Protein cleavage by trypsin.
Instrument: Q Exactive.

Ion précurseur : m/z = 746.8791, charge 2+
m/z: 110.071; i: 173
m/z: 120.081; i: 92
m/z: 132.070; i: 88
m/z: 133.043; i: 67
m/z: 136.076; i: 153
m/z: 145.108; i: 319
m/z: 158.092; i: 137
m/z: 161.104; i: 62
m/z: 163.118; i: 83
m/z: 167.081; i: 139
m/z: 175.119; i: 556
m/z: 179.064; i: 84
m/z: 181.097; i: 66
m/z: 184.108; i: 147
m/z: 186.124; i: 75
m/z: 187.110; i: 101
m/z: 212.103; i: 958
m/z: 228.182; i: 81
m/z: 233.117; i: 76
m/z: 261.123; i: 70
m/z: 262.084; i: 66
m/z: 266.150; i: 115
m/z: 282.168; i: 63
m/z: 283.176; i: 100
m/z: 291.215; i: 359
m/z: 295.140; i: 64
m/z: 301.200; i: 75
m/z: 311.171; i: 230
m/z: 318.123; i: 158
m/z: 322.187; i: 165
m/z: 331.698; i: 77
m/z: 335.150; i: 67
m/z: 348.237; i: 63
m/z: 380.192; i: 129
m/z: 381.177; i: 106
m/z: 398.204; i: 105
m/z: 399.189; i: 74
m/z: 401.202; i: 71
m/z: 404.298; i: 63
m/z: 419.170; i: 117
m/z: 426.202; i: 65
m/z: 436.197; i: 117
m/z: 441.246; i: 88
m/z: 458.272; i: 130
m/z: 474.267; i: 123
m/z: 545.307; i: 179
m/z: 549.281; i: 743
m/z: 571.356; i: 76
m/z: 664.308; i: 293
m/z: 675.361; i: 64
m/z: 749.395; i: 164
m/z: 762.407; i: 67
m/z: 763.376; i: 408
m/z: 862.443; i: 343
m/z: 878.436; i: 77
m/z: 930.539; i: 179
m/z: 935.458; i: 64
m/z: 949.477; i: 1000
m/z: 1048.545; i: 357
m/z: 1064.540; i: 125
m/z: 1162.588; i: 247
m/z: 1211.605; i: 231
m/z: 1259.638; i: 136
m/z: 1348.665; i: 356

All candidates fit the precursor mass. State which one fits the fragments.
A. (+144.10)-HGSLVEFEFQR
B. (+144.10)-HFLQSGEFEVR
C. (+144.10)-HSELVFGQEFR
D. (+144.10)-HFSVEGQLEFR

Option D: (+144.10)-HFSVEGQLEFR. In terms of matched b and y ions, the counts are 3 for A, 4 for B, 4 for C and 8 for D.

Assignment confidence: 0.90
Ion assignments: imm. H (110.071) | imm. F (120.081) | whole tag (145.108) | y1-NH3 (158.092) | y1 (175.119) | b1 (282.168) | y2 (322.187) | b6 2+ (401.202) | y6 (749.395) | y7 (878.436) | y9 (1064.540) | y10 (1211.605)